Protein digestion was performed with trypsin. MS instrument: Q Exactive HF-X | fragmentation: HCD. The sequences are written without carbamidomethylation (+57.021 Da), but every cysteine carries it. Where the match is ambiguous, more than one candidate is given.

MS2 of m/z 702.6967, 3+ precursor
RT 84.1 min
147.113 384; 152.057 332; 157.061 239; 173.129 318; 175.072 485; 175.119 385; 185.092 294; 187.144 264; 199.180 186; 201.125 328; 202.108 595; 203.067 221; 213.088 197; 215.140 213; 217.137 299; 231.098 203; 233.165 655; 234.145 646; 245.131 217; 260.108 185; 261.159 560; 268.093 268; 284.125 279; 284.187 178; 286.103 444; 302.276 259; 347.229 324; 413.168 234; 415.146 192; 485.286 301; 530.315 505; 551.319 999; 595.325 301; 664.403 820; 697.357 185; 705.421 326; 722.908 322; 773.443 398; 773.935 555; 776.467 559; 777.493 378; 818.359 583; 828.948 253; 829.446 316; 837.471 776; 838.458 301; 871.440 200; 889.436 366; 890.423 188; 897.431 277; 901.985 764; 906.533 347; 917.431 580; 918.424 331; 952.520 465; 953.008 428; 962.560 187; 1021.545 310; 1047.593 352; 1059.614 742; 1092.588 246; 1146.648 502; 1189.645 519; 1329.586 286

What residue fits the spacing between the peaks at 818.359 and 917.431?
Peak-to-peak difference 99.072; matches valine (V), residue mass 99.068.

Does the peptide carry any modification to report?
No reportable modification.

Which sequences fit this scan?
1) DSTEQTRVPADELLGFLSK - firm

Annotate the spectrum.
ion	m/z
y1	147.113
int. LS-CO	173.129
a2	175.072
int. LS	201.125
b2	203.067
int. TE-H2O	213.088
int. TE	231.098
int. FL-CO	233.165
y2	234.145
int. FL	261.159
int. PAD	284.125
b3-H2O	286.103
y3	347.229
int. PADE	413.168
b4-H2O	415.146
int. QTRV	485.286
y5	551.319
y11²⁺	595.325
y6	664.403
y13²⁺	722.908
y14²⁺	773.443
y7	777.493
b7	818.359
y15-NH3²⁺	828.948
y15-NH3²⁺+i	829.446
y15²⁺	837.471
b16-H2O²⁺	871.440
a8	889.436
y16²⁺	901.985
y8	906.533
b8	917.431
y17²⁺	952.520
y9	1021.545
y10	1092.588
y11	1189.645
b12	1329.586

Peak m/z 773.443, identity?
Identity of m/z 773.443: y14²⁺ - the last 14 residues (TRVPADELLGFLSK), charge 2+.

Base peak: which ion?
Ion: y5. m/z: 551.319. Corresponds to the last 5 residues (GFLSK), charge 1+.